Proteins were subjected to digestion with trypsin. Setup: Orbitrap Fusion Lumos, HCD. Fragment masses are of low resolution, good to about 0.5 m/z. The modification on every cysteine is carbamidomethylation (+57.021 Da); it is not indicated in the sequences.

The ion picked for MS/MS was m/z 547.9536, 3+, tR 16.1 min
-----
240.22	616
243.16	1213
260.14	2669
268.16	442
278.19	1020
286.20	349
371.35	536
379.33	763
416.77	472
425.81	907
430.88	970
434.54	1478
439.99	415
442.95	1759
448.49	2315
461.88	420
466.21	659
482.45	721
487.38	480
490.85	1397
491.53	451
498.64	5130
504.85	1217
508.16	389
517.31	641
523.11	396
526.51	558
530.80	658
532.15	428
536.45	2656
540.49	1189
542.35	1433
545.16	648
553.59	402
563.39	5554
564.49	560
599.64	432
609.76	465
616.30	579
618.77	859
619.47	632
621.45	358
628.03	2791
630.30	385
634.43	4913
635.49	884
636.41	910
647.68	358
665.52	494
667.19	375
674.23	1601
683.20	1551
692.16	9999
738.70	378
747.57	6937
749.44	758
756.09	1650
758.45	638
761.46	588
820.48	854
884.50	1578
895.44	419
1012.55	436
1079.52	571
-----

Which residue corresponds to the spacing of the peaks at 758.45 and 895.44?
The gap equals 136.99 and corresponds to histidine (H), which has a residue mass of 137.06.

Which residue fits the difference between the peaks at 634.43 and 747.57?
The gap amounts to 113.14; the matching residue is leucine or isoleucine (L/I) at residue mass 113.08.

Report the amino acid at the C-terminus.
Lysine, written K.

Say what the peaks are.
278.19 -> y2 | 379.33 -> y3 | 466.21 -> y4 | 563.39 -> y5 | 634.43 -> y6 | 747.57 -> y7 | 884.50 -> y8 | 442.95 -> y8^2 | 1012.55 -> y9 | 628.03 -> y11^2 | 692.16 -> y12^2 | 756.09 -> y13^2 | 260.14 -> b2 | 517.31 -> b4 | 630.30 -> b5 | 758.45 -> b6 | 895.44 -> b7 | 448.49 -> b7^2 | 504.85 -> b8^2 | 540.49 -> b9^2 | 243.16 -> b2-17 | 683.20 -> b12^2 or y12-18^2 | 542.35 -> prec-18^3 | 564.49 -> y5 13C | 635.49 -> y6 13C

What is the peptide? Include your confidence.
{"MQKEIQHLAPSTMK": 0.99}

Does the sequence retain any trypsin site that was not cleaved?
No cut occurred after K3, so the count is 1.

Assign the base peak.
Ion y12^2 is the peak at m/z 692.16: the last 12 residues (KEIQHLAPSTMK), charge 2+.

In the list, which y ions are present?
y2, y3, y4, y5, y6, y7, y8, y9, y11, y12 and y13.

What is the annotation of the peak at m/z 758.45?
The identity of the m/z 758.45 peak is b6: the first 6 residues (MQKEIQ), charge 1+.